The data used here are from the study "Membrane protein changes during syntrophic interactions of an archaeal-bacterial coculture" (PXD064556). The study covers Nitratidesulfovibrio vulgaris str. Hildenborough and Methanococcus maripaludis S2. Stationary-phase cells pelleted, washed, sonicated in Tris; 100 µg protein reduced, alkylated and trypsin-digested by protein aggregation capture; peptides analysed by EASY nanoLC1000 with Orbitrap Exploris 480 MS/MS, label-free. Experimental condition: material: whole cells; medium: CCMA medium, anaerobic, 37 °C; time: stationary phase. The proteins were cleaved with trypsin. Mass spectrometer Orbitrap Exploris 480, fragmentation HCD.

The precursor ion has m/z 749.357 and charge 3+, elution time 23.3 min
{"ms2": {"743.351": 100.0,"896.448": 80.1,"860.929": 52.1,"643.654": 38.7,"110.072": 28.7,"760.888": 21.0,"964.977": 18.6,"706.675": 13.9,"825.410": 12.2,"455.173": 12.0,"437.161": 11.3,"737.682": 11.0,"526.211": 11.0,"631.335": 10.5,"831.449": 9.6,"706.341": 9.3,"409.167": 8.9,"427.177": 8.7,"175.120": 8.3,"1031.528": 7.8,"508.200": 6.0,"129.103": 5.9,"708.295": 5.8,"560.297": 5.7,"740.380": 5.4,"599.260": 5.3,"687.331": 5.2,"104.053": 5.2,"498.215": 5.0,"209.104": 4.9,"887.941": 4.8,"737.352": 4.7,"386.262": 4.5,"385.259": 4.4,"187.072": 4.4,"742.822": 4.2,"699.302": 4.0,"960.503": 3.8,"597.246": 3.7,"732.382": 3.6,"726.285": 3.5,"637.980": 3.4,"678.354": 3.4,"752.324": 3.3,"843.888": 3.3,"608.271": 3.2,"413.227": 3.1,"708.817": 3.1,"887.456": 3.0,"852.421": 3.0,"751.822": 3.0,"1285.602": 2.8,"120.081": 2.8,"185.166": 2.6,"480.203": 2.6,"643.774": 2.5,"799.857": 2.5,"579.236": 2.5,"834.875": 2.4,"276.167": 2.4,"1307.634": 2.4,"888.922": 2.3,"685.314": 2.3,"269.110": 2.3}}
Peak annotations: y1 (175.120), y2 (276.167), y3 (413.227), y4 (560.297), y5 (631.335), y7 (831.449), y8 (960.503), y9 (1031.528), y11 (1307.634), y12^2 (732.382), y13^2 (760.888), y14^2 (825.410), y15^2 (860.929), y16^2 (896.448), y17^2 (964.977), y17^3 (643.654), y18^3 (687.331), y19^3 (706.341), b2 (187.072), b4 (455.173), b5 (526.211), b6 (597.246), b7 (726.285), b11^2 (608.271), b14^2 (751.822), b16^2 (843.888), y15-NH3^2 (852.421), y16-NH3^2 (887.941), b4-H2O (437.161), b5-H2O (508.200), b6-H2O (579.236), b11-H2O^2 (599.260), b13-H2O^2 (699.302), b14-H2O^2 (742.822), b15-NH3^2 (799.857), b16-H2O^2 (834.875), a4 (427.177), a5 (498.215), p-H2O^3 (743.351), int HA (209.104), int MH (269.110), Imm-M (104.053), Imm-H (110.072), Imm-F (120.081), y19^3 13C (706.675), b14^2 13C (752.324)
Putative peptide: EGMHAAEGRFEAESLAFHTR
How sure: secure
Mods: none
Elemental formula: C96H144N30O31S
Monoisotopic mass: 2245.0334 Da
Cleavages seen: 18 of 19
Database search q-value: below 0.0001
Source protein: Thymidylate kinase (tmk, Q72A57)
Taxon: Nitratidesulfovibrio vulgaris
Residues the ladder does not order: F10-E11